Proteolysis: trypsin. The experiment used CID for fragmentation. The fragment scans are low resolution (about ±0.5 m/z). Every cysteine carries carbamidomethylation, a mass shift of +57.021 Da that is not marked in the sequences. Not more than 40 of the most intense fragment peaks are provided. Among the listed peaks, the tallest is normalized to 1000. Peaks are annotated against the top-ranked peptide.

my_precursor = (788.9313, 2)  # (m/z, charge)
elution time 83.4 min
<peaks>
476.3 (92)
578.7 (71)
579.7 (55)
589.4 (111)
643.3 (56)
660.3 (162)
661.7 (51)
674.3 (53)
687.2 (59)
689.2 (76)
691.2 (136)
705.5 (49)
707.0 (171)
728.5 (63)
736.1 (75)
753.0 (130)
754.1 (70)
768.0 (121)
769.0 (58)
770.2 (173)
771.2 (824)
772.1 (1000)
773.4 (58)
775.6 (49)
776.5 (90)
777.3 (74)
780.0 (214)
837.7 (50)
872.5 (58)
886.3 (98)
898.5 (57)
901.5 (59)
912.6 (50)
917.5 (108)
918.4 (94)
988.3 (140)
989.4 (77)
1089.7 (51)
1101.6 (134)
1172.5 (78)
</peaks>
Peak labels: 476.3 (y4); 589.4 (y5); 643.3 (y6-17); 660.3 (y6); 691.2 (b6); 780.0 (precursor-18^2); 886.3 (y8); 917.5 (b8); 988.3 (b9); 989.4 (b9 isotope); 1101.6 (b10); 1172.5 (b11)
Assignment: LAEYDVLLALAETR [probable, 90%]
PTMs: none; Formula: C71H117N17O23; Precursor error: -1.8 ppm; Matched intensity: 27%; Neutral mass: 1575.848 Da; Order taken from the database: L1-V6, E12-R14